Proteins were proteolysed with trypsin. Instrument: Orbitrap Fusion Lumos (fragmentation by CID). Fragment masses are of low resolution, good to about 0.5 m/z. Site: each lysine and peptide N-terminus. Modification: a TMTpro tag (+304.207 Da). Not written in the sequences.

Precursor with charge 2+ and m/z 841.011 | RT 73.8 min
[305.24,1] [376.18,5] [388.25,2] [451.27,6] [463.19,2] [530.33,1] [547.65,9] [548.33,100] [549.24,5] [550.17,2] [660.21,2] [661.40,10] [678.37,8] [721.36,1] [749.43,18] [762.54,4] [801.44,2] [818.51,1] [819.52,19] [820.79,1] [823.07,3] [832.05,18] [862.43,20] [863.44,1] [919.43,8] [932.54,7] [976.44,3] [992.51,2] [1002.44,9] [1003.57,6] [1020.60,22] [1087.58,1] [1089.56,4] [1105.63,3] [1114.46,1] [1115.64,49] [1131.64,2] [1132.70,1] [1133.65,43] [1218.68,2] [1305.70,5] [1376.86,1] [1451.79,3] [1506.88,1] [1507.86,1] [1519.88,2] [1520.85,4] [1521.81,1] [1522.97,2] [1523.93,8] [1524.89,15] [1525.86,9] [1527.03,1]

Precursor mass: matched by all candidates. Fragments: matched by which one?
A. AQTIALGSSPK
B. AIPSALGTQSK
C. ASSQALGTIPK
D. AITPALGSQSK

Option C.

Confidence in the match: 99%
Peak identities: 548.33 y2 | 1115.64 b9-H2O | 1133.65 b9 | 1020.60 b8 | 862.43 b6 | 819.52 y5 | 749.43 b5 | 832.05 precursor-H2O 2+ | 661.40 y3 | 1002.44 b8-H2O | 678.37 b4 | 919.43 b7 | 932.54 y6 | 451.27 y1 | 1305.70 y10 | 376.18 b1 | 549.24 y2 isotope | 762.54 y4 | 1105.63 a9 | 463.19 b2 | 1218.68 y9 | 801.44 y5-H2O | 863.44 b6 isotope | 530.33 y2-H2O